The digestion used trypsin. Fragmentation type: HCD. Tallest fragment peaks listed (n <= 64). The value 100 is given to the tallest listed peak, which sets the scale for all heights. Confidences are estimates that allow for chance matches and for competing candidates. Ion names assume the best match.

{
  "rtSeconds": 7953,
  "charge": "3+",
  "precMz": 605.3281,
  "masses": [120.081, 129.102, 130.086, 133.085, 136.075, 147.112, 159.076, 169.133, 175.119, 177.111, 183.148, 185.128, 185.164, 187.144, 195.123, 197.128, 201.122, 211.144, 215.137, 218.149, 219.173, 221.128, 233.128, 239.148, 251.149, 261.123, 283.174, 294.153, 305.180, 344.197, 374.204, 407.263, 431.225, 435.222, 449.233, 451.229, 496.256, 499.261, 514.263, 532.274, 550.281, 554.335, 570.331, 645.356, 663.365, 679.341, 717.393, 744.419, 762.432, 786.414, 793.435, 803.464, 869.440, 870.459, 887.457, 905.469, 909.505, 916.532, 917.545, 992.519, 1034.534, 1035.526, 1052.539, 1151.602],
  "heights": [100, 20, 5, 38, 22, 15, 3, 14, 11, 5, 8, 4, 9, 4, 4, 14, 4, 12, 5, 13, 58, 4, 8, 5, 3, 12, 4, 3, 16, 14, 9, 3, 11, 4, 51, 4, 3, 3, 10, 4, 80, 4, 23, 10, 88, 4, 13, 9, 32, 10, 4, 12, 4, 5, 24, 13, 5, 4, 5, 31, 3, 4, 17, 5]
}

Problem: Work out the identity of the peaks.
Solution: {"y1+ +K": 147.112, "y2+ +A": 218.149, "y3+ +S": 305.180, "y5+ +GS": 449.233, "y6+ +T": 550.281, "y7+ +L": 663.365, "y8+ +V": 762.432, "y9+ +F": 909.505, "b2+ +YP": 261.123, "b3+ +L": 374.204, "b5+ +PV": 570.331, "b6+ +F": 717.393, "b8+ +ST": 905.469, "b9+ +F": 1052.539, "b10+ +V": 1151.602, "y1-H2O+": 129.102, "y1-NH3+": 130.086, "y2-NH3+": 201.122, "y5-H2O+": 431.225, "y6-H2O+": 532.274, "y7-H2O+": 645.356, "y8-H2O+": 744.419, "b7-H2O+": 786.414, "b8-H2O+": 887.457, "b9-H2O+": 1034.534, "a2+": 233.128, "int(TG)": 159.076, "int(PV-CO)": 169.133, "int(PL-CO)": 183.148, "int(LT-CO)": 187.144, "int(PV)": 197.128, "int(PL)": 211.144, "int(LT)": 215.137, "int(PVF)": 344.197, "int(PLPV)": 407.263, "int(VFST)": 435.222, "int(PLPVF)": 554.335, "int(PVFSTF)": 679.341, "immonium F": 120.081, "immonium Y": 136.075}

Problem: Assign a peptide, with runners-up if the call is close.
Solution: YPLPVFSTFVLTGSSAK
Confidence: 99%
Other possibilities: nothing close

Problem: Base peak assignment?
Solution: m/z: 120.081 | Ion: immonium F | Description: the immonium ion of phenylalanine

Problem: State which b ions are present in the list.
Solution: b2, b3, b5, b6, b8, b9 and b10.

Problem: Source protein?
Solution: DENN domain-containing protein 4C (DENND4C, Q5VZ89), residues 250 to 266.

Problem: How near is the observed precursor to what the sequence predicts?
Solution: The m/z calculates to 605.3293, so the error is -2.0 ppm.